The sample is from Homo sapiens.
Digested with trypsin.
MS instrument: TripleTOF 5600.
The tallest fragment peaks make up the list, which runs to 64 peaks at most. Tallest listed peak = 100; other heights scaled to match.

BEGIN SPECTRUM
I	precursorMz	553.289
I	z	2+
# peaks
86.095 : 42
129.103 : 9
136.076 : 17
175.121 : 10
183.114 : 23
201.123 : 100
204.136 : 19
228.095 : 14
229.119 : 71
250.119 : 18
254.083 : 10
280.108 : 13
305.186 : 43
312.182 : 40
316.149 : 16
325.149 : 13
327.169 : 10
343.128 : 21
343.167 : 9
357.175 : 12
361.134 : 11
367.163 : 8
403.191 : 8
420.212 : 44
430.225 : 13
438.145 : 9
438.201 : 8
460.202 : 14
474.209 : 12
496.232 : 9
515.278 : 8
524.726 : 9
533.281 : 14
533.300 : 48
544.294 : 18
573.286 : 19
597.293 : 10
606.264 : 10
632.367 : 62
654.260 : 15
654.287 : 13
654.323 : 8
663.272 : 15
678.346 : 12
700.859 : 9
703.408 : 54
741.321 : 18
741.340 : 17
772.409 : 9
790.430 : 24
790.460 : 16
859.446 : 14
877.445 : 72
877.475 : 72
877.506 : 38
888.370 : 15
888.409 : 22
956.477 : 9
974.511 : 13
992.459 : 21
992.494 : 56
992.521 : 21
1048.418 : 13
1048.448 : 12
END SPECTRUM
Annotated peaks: 86.095 -> Imm-L/I; 129.103 -> y1-18; 201.123 -> a2; 204.136 -> y2; 229.119 -> b2; 305.186 -> y3; 316.149 -> b3; 403.191 -> b4; 420.212 -> y4; 430.225 -> y9-18^2+; 515.278 -> y5-18; 533.300 -> y5; 544.294 -> parent-18^2+; 573.286 -> b6; 632.367 -> y6; 703.408 -> y7; 772.409 -> y8-18; 790.430 -> y8; 859.446 -> y9-18; 877.475 -> y9; 992.494 -> y10
Rank 1: LDSSAVLDTGK
ID confidence: near certain, 99%
Next best: none close
PTMs: none; Formula: C46H80N12O19; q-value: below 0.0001; Protein's organism: Homo sapiens; Observed mass: 1104.563 Da